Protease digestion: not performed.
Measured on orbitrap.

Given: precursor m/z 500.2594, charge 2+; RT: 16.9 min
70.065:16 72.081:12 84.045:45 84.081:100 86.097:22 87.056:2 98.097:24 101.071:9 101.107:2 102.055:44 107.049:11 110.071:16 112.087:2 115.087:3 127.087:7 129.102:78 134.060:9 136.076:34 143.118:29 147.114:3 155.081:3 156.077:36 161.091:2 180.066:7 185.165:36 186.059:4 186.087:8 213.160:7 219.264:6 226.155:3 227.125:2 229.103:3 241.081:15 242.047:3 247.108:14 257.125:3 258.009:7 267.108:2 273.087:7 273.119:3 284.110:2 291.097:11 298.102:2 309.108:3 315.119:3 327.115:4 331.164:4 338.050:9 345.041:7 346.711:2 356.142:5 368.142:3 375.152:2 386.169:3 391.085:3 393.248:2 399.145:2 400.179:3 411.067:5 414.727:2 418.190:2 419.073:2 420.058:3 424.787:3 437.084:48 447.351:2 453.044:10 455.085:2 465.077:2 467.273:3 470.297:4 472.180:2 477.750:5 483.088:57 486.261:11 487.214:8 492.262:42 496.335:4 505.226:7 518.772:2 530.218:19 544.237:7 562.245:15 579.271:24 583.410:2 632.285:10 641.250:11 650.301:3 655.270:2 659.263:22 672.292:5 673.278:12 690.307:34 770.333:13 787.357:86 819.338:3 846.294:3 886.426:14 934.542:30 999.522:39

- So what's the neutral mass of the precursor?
  A neutral mass of 998.504 Da follows from (m/z − 1.00728) × 2.

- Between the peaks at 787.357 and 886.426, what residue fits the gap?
  The spacing of 99.069 matches valine (V), whose residue mass is 99.068.

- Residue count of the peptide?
  A total of 9 residues.

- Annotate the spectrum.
  y1 (156.077), y3 (386.169), y5 (530.218), y6 (659.263), y7 (787.357), y8 (886.426), b2 (213.160), b4 (470.297), y2-H2O (267.108), y6-H2O (641.250), y7-NH3 (770.333), a2 (185.165), int(ESGT) (375.152), immonium V (72.081), immonium E-H2O (84.045), immonium K-NH3 (84.081), immonium L/I (86.097), immonium K (101.107), immonium E (102.055), immonium H (110.071)

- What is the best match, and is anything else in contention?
  LVKESGTEH 99%
Looks chimeric with: KSDSSGQEY [z=2] - b3 (331.164), b4 (418.190), b5 (505.226), b6 (562.245), b7 (690.307)